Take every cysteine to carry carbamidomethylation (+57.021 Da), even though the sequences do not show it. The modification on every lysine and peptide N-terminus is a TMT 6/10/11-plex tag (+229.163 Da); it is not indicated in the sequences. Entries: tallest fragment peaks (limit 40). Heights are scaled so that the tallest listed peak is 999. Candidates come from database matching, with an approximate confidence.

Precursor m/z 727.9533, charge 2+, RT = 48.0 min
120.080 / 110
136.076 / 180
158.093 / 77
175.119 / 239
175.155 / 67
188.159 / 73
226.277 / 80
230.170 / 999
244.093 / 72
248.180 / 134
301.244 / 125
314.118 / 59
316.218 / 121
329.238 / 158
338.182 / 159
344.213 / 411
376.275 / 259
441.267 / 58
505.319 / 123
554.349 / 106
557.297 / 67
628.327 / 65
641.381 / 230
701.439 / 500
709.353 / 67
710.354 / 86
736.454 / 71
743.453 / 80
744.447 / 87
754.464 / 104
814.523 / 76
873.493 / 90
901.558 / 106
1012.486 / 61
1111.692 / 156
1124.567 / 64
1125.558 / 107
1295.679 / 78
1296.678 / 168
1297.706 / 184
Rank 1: NPLSLPVEK
Match confidence: firm, 99%
Modified residues: only the fixed ones | Mass error: +0.7 ppm | Matched intensity: 55% | Bonds covered: 7 of 8 | Source protein: Son of sevenless homolog 1 (SOS1, Q07889) | Position in protein: 101-109 | Observed mass: 1453.892 Da
Fragment assignments: y1 at 376.275; y2 at 505.319; y4 at 701.439; y5 at 814.523; y6 at 901.558; y8 at 1111.692; b1 at 344.213; b2 at 441.267; b3 at 554.349; b4 at 641.381; b5 at 754.464; b5-H2O at 736.454; a1 at 316.218; tag ion at 230.170

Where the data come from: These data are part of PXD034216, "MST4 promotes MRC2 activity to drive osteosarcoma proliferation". The biological source of the sample is Homo sapiens. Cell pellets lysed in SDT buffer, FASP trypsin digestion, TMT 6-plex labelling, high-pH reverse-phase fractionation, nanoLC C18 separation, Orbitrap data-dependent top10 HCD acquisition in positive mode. Experimental condition: strain: SaOS-2; material: osteosarcoma cells; tmt mix: MST4 overexpression and empty vector control, three replicates each. The protein sample was treated with trypsin for digestion. Spectra were acquired by HCD fragmentation; the instrument was Orbitrap Fusion.